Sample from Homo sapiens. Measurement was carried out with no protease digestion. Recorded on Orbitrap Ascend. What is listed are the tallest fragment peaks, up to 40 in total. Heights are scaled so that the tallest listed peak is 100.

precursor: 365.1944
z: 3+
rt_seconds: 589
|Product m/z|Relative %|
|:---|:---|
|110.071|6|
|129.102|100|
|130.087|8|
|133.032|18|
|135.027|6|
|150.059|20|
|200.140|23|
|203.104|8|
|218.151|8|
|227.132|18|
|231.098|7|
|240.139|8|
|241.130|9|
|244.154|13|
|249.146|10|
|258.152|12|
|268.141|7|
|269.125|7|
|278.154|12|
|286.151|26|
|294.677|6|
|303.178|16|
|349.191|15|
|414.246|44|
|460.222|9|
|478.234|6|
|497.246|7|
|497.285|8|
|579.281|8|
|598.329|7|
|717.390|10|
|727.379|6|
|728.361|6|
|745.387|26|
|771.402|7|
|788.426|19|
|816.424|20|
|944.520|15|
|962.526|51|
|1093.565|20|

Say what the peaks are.
150.059	y1+
278.154	y2+
349.191	y3+
478.234	y4+
579.281	y5+
286.151	b2+
414.246	b3+
258.152	b4++
745.387	b6+
816.424	b7+
944.520	b8+
460.222	y4-H2O+
268.141	b2-H2O+
269.125	b2-NH3+
497.285	b4-H2O+
249.146	b4-H2O++
598.329	b5-H2O+
727.379	b6-H2O+
728.361	b6-NH3+
717.390	a6+
788.426	a7+
1093.565	precursor+
200.140	AK internal
203.104	TT internal
231.098	TE internal

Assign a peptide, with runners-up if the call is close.
1. REKTTEAKM | 99%